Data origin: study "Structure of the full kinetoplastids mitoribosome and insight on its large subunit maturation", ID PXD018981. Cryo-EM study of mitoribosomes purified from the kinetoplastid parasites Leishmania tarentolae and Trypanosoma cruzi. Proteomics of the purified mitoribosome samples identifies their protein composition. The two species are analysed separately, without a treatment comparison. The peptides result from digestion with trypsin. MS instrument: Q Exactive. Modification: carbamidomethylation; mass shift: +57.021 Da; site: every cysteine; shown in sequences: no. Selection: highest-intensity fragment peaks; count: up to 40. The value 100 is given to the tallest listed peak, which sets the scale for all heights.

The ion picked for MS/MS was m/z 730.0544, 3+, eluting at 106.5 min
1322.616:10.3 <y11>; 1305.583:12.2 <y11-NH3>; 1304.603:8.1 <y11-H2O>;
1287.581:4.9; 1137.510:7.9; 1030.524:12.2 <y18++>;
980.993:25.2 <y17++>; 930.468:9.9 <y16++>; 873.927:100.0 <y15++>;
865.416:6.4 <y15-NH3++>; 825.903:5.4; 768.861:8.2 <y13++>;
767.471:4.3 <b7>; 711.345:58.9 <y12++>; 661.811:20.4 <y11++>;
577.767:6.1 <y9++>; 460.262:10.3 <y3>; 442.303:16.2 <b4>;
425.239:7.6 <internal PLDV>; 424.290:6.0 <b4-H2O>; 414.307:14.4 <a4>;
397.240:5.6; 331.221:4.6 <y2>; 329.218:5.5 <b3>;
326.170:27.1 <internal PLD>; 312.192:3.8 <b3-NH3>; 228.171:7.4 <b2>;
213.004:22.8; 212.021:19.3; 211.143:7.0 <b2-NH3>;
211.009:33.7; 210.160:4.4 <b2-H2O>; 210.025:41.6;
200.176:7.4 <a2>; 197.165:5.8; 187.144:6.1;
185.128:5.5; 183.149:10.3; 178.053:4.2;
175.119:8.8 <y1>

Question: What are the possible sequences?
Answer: KVTLPLDVPAPYTSMDERR, 0.99

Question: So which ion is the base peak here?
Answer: The ion at m/z 873.927 is y15++, corresponding to the last 15 residues (PLDVPAPYTSMDERR), charge 2+.